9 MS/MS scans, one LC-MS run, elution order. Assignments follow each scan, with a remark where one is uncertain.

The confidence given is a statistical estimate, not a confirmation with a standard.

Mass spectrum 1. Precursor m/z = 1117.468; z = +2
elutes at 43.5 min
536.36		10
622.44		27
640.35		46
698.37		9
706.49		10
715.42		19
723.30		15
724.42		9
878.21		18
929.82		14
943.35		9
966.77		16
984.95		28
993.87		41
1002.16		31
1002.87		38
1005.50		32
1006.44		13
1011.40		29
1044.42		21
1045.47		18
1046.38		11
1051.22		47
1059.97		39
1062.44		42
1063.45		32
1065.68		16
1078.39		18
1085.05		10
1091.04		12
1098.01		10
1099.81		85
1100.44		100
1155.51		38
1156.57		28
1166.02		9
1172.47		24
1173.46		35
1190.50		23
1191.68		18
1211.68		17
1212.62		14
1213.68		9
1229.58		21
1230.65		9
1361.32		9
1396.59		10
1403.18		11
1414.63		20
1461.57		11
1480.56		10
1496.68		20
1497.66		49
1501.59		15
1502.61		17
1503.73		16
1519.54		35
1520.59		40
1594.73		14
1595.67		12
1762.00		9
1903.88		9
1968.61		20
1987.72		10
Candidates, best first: {"VDGSNLEGGSQQGPST[Phospho]PPNTPD": "75%", "VDGSNLEGGSQQGPS[Phospho]TPPNTPD": "10%"}
Identified fragments (best match): 640.35 = y_6; 1005.50 = y_9; 1062.44 = y_10; 1190.50 = y_11; 1519.54 = y_15; 715.42 = b_7; 1229.58 = b_13; 1594.73 = b_16; 723.30 = y_7-H3PO4; 1173.46 = y_11-NH3; 1501.59 = y_15-H2O; 1502.61 = y_15-NH3; 698.37 = b_7-NH3; 1155.51 = b_12-NH3; 1396.59 = b_15-NH3; 1496.68 = b_16-H3PO4; 1044.42 = b_11 or y_10-H2O; 1172.47 = b_12 or y_11-H2O; 1006.44 = y_9 isotope; 1063.45 = y_10 isotope; 1156.57 = b_12-NH3 isotope; 1191.68 = y_11 isotope; 1230.65 = b_13 isotope; 1503.73 = y_15-NH3 isotope; 1520.59 = y_15 isotope; 1595.67 = b_16 isotope

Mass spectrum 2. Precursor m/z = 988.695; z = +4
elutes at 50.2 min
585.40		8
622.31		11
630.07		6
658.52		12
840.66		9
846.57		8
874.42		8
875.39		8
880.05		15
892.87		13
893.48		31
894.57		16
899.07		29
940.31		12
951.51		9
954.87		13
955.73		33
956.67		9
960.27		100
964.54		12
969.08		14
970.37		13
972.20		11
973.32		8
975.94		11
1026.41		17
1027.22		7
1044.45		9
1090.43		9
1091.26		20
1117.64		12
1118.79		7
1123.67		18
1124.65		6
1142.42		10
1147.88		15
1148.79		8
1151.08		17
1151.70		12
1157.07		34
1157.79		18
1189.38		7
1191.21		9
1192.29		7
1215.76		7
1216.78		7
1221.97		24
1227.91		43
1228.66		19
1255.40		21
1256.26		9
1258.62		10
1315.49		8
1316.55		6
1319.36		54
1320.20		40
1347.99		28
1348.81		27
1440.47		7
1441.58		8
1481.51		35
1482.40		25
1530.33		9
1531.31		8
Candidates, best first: {"AQINHNIAM[Oxidation]QN[Deamidated]GRVDGSNLEGGSQQGPST[Phospho]PPNTPDPR": "30%", "AQIN[Deamidated]HNIAM[Oxidation]QNGRVDGSNLEGGSQQGPST[Phospho]PPNTPDPR": "10%", "AQINHN[Deamidated]IAM[Oxidation]QNGRVDGSNLEGGSQQGPST[Phospho]PPNTPDPR": "10%"}
Identified fragments (best match): 585.40 = y_5; 893.48 = y_8; 1258.62 = y_11; 630.07 = y_11 2+; 1315.49 = y_12; 658.52 = y_12 2+; 951.51 = y_18 2+; 840.66 = b_15 2+; 1026.41 = b_19 2+; 1090.43 = b_20 2+; 1147.88 = b_22 2+; 1191.21 = b_23 2+; 1255.40 = b_24 2+; 1319.36 = b_25 2+; 880.05 = b_25 3+; 1347.99 = b_26 2+; 899.07 = b_26 3+; 960.27 = b_28 3+; 1530.33 = b_29 2+; 1157.07 = b_33 3+; 1189.38 = b_34 3+; 1227.91 = b_35 3+; 875.39 = y_8-H2O; 1481.51 = b_29-H3PO4 2+; 964.54 = p-H3PO4 4+; 894.57 = y_8 isotope; 1316.55 = y_12 isotope

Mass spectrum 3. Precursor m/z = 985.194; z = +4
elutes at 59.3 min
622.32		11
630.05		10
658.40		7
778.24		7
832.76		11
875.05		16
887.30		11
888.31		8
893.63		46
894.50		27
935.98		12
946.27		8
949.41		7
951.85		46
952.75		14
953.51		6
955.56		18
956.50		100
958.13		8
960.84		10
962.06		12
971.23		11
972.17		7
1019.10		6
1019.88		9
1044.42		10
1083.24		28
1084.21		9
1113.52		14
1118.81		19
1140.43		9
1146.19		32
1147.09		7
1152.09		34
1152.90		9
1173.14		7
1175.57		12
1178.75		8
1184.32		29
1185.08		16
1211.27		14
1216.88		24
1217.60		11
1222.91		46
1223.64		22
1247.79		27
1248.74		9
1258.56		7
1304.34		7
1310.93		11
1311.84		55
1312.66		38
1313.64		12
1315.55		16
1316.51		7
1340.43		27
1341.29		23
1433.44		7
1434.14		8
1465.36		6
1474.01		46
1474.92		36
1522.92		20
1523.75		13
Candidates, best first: unidentified

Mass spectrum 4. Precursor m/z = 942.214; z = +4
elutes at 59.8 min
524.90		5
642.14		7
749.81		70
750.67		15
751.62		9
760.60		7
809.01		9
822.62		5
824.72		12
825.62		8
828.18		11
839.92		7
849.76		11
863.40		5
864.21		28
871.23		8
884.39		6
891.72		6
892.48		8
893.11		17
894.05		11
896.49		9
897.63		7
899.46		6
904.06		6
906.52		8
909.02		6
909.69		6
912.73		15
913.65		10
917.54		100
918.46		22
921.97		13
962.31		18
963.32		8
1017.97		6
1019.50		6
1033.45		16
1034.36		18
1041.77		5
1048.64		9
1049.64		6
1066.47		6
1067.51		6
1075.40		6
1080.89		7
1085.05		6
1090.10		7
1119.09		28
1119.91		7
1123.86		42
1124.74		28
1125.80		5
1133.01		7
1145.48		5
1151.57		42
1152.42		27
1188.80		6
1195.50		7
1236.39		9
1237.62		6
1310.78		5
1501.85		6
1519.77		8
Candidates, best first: {"S[Phospho]PEPSAVTSRDSPQPPEPQPVPEKVPEPKPEPVR selected as M+1": "45%", "SPEPSAVTSRDS[Phospho]PQPPEPQPVPEKVPEPKPEPVR selected as M+1": "30%", "SPEPS[Phospho]AVTSRDSPQPPEPQPVPEKVPEPKPEPVR selected as M+1": "5%", "SPEPSAVTS[Phospho]RDSPQPPEPQPVPEKVPEPKPEPVR selected as M+1": "5%"}
Identified fragments (best match): 822.62 = y_7; 1048.64 = y_9; 524.90 = y_9 2+; 1501.85 = y_13; 849.76 = y_15 2+; 962.31 = y_17 2+; 1123.86 = y_20 2+; 749.81 = y_20 3+; 1236.39 = y_22 2+; 824.72 = y_22 3+; 1519.77 = b_14; 1034.36 = b_19 2+ or b_20-H3PO4 2+; 917.54 = p-H3PO4 4+; 1049.64 = y_9 isotope

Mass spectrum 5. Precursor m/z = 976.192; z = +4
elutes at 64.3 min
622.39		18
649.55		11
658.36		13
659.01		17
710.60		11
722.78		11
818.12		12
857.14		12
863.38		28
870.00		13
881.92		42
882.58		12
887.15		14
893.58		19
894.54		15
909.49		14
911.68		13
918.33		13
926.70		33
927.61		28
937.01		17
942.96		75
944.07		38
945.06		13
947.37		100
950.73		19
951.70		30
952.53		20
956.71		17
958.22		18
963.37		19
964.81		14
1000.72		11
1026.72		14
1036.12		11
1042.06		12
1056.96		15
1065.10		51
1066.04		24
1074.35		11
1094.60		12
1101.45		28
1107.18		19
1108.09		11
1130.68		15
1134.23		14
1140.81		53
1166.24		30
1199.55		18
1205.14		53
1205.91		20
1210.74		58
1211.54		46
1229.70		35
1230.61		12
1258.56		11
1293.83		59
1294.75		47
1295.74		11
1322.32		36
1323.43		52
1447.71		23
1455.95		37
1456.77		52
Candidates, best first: unassigned

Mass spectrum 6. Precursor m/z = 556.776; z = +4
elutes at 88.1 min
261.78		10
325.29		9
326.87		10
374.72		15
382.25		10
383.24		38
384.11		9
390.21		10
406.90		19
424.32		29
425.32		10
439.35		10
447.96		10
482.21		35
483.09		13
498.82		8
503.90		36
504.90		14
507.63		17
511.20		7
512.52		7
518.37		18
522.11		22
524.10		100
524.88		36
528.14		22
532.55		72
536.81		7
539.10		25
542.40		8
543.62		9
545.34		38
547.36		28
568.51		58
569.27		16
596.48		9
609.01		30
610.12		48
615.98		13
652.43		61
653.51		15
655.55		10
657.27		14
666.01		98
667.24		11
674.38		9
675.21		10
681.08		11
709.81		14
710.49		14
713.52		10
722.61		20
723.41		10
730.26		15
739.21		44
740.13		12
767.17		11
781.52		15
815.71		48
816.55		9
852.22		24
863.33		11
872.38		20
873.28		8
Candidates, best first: {"PS[Phospho]RTPEEEPLNLEGLVAHR": "55%", "PSRT[Phospho]PEEEPLNLEGLVAHR": "45%"}
Identified fragments (best match): 383.24 = y_3; 482.21 = y_4; 652.43 = y_6; 326.87 = y_6 2+; 781.52 = y_7; 610.12 = y_11 2+; 674.38 = y_12 2+; 739.21 = y_13 2+; 852.22 = y_15 2+; 568.51 = y_15 3+; 522.11 = b_4; 439.35 = b_7 2+; 609.01 = b_10 2+; 666.01 = b_11 2+; 722.61 = b_12 2+; 815.71 = b_14 2+; 390.21 = b_7-H3PO4 2+; 374.72 = b_6 2+ or y_10 3+; 872.38 = b_16-H3PO4 2+ or b_15 2+; 532.55 = p-H3PO4 4+; 384.11 = y_3 isotope; 483.09 = y_4 isotope; 653.51 = y_6 isotope

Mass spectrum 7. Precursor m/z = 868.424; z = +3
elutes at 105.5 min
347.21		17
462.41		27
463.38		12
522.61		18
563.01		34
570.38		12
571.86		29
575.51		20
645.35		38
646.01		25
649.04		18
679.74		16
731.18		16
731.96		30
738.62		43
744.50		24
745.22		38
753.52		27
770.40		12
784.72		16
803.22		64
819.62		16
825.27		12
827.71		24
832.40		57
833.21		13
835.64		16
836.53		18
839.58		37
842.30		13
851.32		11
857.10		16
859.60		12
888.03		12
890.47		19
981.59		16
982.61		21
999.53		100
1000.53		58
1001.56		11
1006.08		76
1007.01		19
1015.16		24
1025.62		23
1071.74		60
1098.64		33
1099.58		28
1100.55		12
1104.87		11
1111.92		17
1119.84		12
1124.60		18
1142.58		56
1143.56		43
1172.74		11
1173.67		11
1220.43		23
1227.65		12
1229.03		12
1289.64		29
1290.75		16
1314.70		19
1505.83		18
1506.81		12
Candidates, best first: {"[Formyl]-KVNAEGTVDTVFSEVC[Carbamidomethyl]TYLDSLK": "60%"}
Identified fragments: 347.21 = y_3; 462.41 = y_4; 575.51 = y_5; 738.62 = y_6; 839.58 = y_7; 999.53 = y_8; 1098.64 = y_9; 1227.65 = y_10; 1314.70 = y_11; 570.38 = b_5; 827.71 = b_8; 522.61 = b_10 2+; 1142.58 = b_11; 571.86 = b_11 2+; 1289.64 = b_12; 645.35 = b_12 2+; 1505.83 = b_14; 753.52 = b_14 2+; 803.22 = b_15 2+; 1015.16 = b_18 2+; 1071.74 = b_19 2+; 1172.74 = b_21 2+; 1229.03 = b_22 2+; 981.59 = y_8-H2O; 982.61 = y_8-NH3; 649.04 = y_11-H2O 2+; 1025.62 = b_10-H2O; 563.01 = b_11-H2O 2+; 744.50 = b_14-H2O 2+; 1006.08 = b_18-H2O 2+; 1000.53 = y_8 isotope; 1099.58 = y_9 isotope; 1143.56 = b_11 isotope; 1290.75 = b_12 isotope; 1506.81 = b_14 isotope

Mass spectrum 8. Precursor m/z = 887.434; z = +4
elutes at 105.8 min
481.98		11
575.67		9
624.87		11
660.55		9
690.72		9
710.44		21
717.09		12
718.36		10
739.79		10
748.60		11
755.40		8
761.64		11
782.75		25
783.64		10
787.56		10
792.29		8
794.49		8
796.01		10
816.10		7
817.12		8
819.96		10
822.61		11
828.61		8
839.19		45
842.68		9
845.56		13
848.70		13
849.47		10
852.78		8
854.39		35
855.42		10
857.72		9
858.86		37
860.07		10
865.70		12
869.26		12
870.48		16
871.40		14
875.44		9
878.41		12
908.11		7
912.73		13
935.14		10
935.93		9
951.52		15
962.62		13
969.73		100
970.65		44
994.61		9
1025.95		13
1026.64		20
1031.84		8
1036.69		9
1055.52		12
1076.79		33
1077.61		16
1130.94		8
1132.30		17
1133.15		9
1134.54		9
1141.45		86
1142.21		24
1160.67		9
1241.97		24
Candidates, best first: {"AAS[Phospho]QQEIEQSIETLNM[Oxidation]LMLDLEPASAAAPLHK selected as M+1": "55%", "AASQQEIEQS[Phospho]IETLNM[Oxidation]LMLDLEPASAAAPLHK selected as M+1": "20%", "AASQQEIEQS[Phospho]IETLNMLM[Oxidation]LDLEPASAAAPLHK selected as M+1": "15%"}
Identified fragments (best match): 794.49 = y_8; 962.62 = y_10; 481.98 = y_10 2+; 660.55 = y_13 2+; 717.09 = y_14 2+; 839.19 = y_16 2+; 912.73 = y_17 2+; 969.73 = y_18 2+; 1025.95 = y_19 2+; 1076.79 = y_20 2+; 1141.45 = y_21 2+; 710.44 = b_7-H3PO4; 1134.54 = b_10-H2O

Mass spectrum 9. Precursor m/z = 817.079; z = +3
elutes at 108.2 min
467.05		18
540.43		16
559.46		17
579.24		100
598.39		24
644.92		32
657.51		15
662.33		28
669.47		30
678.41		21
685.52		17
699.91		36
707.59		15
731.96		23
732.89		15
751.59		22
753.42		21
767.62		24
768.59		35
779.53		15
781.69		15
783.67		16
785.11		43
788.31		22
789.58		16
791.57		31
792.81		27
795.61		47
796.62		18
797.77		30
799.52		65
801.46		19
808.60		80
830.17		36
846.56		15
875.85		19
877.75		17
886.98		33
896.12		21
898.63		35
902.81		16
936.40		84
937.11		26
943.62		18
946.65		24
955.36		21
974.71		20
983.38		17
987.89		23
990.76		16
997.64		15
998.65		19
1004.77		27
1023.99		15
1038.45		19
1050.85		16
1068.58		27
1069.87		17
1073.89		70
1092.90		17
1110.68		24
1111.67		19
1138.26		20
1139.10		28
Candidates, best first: none found

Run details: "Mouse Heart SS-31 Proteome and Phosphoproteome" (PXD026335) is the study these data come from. Organism of origin: Mus musculus. The study asks how aging changes the heart proteome and phosphoproteome in mice, and whether the mitochondria-targeted peptide elamipretide (SS-31) reverses these changes. Hearts from young mice, old mice, and old mice treated with elamipretide for 8 weeks were analysed by label-free shotgun proteomics. Conditions of this sample: material: heart; extract: phosphopeptide enrichment (Fe-IMAC); method: LTQ Orbitrap Velos, CID ion trap MS/MS. Peptides were produced with trypsin as the protease. Fragmentation = CID. Fragments were measured at unit resolution, so match them within 0.5 m/z.